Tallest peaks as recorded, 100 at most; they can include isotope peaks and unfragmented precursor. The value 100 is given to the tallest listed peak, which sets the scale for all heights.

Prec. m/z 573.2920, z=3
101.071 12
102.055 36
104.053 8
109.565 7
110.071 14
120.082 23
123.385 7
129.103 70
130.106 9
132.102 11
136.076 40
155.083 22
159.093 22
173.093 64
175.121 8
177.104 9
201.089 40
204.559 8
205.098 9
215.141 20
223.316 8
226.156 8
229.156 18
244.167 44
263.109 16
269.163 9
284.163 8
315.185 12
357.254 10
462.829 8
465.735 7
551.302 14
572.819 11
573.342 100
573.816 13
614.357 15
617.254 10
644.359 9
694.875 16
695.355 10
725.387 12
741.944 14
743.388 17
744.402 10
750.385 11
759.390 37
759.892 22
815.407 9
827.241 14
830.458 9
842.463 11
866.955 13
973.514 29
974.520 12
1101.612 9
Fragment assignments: y2 +PK = 244.167 | y3 +L = 357.254 | y5 +QE = 614.357 | y6 +E = 743.388 | y7 +V = 842.463 | y8 +M = 973.514 | y9 +K = 1101.612 | y9²⁺ = 551.302 | y10²⁺ +W = 644.359 | y11²⁺ +T = 694.875 | y12²⁺ +E = 759.390 | b2 +AE = 201.089 | b5 +ETW = 617.254 | y1-H2O = 129.103 | y2-H2O = 226.156 | y6-H2O = 725.387 | y12-H2O²⁺ = 750.385 | y13-NH3²⁺ = 815.407 | a2 = 173.093 | WK internal = 315.185 | immonium Q = 101.071 | immonium E = 102.055 | immonium M = 104.053 | immonium W = 159.093 | y1-H2O iso1 = 130.106 | y12²⁺ iso1 = 759.892 | y8 iso1 = 974.520
Sequences that fit: {"AEETWKMVEQELPK": 0.99}
Mods: none
Chemical formula: C76H120N18O25S
Precursor mass error: +8.7 ppm
Backbone bonds with an ion: 10 of 13
Protein: 2-oxoglutarate ferredoxin oxidoreductase subunit beta (SAMN02745219_02101, A0A1M6HU90)
Location: 221-234
Peptide ends: one end was not made by the enzyme

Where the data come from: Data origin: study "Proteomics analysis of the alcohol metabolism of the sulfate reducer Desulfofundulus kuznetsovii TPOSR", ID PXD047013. Sample: Desulfofundulus sp. TPOSR. Experimental condition: strain: TPOSR (DSM 110707); genome: GCF_011393055.1; material: cells; time: mid-exponential phase. The proteins underwent trypsin digestion. MS2 spectra: HCD, acquired on Orbitrap Exploris 480.